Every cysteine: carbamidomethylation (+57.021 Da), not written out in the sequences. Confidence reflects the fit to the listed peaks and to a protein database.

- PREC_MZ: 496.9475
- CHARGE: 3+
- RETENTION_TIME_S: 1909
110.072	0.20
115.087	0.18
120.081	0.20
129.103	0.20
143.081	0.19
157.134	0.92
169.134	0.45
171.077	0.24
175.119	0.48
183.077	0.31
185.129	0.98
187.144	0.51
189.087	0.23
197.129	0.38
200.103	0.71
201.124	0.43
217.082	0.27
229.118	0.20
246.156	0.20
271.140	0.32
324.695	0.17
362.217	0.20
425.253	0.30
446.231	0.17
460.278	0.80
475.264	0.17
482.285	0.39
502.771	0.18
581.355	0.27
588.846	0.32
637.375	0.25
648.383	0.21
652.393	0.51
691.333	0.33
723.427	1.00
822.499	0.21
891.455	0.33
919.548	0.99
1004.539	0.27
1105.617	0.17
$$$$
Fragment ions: 175.119 y1 | 246.156 y2 | 482.285 y4 | 581.355 y5 | 652.393 y6 | 723.427 y7 | 362.217 y7++ | 822.499 y8 | 919.548 y9 | 460.278 y9++ | 1105.617 y11 | 185.129 b2 | 891.455 b10-NH3 | 157.134 a2 | 115.087 int AA-CO | 143.081 int AA | 169.134 int PV-CO | 197.129 int PV | 200.103 int AQ | 271.140 int AAQ | 110.072 H immonium
Ranked matches:
1. LAAQADPVAAVHVAR [99%]
Elemental formula: C65H109N21O19 | Protein: Uncharacterized protein (FRAAL5636, Q0RE43) | Residues: 358-372 | Taxon: Frankia alni | Stretches of unproven order: L1-A2, A3-Q4, A5-D6, H12-V13

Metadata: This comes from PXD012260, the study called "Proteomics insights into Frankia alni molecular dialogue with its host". The biological material was derived from Frankia alni ACN14a. Conditions of this sample: strain: ACN14a. Proteolytic enzyme: trypsin. The data come from Q Exactive.